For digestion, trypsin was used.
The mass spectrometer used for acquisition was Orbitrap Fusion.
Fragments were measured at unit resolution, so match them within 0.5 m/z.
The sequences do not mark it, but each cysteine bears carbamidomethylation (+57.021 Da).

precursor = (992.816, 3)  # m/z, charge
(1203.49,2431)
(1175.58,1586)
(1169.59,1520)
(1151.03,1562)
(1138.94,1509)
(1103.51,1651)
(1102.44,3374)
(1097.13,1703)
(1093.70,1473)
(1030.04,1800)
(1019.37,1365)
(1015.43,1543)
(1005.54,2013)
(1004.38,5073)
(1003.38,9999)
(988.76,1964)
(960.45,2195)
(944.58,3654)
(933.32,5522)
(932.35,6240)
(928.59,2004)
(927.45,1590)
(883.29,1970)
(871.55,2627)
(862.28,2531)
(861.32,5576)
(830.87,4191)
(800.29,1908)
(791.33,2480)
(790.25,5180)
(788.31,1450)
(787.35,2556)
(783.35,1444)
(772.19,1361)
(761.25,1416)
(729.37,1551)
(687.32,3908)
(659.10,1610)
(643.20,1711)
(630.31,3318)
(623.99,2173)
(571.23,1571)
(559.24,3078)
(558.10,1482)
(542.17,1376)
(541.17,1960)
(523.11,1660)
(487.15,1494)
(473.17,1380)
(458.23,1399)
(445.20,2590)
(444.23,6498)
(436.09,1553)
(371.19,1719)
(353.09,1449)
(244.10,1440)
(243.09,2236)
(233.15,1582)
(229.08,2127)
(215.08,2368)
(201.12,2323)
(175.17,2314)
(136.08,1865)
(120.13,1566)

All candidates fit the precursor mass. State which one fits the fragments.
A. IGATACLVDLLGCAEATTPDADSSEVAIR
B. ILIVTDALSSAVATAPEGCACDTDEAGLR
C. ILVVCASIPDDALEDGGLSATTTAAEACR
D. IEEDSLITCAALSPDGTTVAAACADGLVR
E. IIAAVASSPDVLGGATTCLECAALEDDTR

IEEDSLITCAALSPDGTTVAAACADGLVR, choice D. Count the b and y ions that match: 5 for A, 3 for B, 3 for C, 16 for D and 2 for E.

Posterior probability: 99%
Assigned peaks: 1003.38 y10, 444.23 y4, 932.35 y9, 861.32 y8, 790.25 y7, 1004.38 y10 isotope, 830.87 y17++, 687.32 b6, 1102.44 y11, 630.31 y6, 559.24 y5, 445.20 y4 isotope, 787.35 y16++, 862.28 y8 isotope, 791.33 y7 isotope, 1203.49 y12 or b11, 215.08 a2, 175.17 y1, 243.09 b2, 883.29 b8-H2O, 800.29 b7, 1103.51 y11 isotope, 487.15 b4